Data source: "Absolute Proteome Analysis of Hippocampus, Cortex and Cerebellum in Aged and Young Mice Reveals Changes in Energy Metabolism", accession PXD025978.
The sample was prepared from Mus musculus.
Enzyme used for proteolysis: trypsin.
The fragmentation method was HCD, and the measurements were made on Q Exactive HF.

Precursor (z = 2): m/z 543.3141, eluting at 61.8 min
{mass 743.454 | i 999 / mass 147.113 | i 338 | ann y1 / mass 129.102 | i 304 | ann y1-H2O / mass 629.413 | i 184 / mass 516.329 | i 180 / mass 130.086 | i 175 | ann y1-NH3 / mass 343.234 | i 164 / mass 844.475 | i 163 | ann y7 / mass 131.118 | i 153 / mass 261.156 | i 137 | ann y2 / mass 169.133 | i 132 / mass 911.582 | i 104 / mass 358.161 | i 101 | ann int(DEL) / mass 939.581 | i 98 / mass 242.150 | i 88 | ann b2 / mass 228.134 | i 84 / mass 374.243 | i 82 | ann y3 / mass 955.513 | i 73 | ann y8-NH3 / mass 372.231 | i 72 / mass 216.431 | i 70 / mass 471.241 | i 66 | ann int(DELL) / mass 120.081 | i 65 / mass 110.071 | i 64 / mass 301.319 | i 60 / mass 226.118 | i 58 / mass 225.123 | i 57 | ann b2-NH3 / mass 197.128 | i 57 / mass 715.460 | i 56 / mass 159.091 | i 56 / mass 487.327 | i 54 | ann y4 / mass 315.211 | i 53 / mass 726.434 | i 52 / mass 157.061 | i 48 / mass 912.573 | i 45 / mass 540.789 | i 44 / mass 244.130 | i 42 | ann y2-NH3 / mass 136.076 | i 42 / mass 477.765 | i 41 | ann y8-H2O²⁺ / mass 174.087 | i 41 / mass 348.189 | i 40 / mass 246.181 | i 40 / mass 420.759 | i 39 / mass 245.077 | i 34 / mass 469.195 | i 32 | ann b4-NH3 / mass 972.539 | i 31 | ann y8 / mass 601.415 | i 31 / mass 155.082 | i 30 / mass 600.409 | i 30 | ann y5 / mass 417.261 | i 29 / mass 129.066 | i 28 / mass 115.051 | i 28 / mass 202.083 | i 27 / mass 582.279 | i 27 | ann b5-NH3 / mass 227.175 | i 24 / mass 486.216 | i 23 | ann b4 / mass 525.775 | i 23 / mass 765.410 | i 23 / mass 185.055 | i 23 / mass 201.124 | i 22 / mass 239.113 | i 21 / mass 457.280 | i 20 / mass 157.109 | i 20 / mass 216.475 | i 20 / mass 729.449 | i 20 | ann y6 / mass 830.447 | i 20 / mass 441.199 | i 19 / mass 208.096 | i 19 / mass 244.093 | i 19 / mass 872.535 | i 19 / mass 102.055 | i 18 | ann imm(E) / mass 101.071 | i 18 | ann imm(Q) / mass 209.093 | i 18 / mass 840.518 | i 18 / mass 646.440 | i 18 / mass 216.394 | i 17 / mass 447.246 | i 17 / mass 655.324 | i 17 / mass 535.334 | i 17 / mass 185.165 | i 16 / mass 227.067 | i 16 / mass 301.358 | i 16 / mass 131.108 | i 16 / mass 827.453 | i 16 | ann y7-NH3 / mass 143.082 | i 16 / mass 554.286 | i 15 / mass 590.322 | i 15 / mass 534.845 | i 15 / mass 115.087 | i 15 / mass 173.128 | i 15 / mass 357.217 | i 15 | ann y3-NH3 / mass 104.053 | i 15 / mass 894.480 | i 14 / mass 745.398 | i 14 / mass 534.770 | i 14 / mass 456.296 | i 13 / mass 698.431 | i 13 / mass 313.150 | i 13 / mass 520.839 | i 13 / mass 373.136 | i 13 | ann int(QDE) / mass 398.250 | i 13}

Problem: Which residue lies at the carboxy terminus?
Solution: Lysine, symbol K.

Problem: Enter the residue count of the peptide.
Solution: 9 residues long.

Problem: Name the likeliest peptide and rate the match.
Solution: LQDELLLNK
Posterior probability: 99%
Likely also present: RFLVLNPVK, 2+, precursor 543.35. Ions: y2 246.181, y3 343.234, b3 417.261, y4 457.280, b4 516.329, b5 629.413, b6 743.454, b8 939.581